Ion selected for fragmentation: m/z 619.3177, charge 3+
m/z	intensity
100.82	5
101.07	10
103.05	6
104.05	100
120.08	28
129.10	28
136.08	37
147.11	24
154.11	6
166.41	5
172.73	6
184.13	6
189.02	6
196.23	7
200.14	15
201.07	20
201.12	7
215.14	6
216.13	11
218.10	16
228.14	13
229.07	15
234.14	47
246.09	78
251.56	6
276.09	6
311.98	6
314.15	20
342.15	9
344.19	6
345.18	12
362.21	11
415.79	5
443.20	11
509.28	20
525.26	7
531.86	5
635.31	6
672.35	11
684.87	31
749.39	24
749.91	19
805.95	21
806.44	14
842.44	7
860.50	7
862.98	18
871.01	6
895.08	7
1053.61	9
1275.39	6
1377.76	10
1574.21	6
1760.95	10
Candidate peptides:
#1 MNIEALRENLYFQSK, probability 0.99
Molecular formula: C82H130N22O25S; Calculated mass: 1854.9298 Da; Matched intensity: 64%; Protein's organism: Homo sapiens; Precursor neutral mass: 1854.931 Da; Order not shown by the fragments: M1-N2, A5-Y11
Labelled peaks:
* 147.11 = y1
* 234.14 = y2
* 362.21 = y3
* 509.28 = y4
* 684.87 = y11++
* 749.39 = y12++
* 246.09 = b2
* 129.10 = y1-H2O
* 216.13 = y2-H2O
* 344.19 = y3-H2O
* 345.18 = y3-NH3
* 229.07 = b2-NH3
* 342.15 = b3-NH3
* 218.10 = a2
* 200.14 = NI-CO internal
* 228.14 = NI internal
* 101.07 = Q immonium
* 104.05 = M immonium
* 120.08 = F immonium
* 136.08 = Y immonium

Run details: The sample derives from Homo sapiens. Proteins were subjected to digestion with trypsin. Spectra were acquired by HCD fragmentation.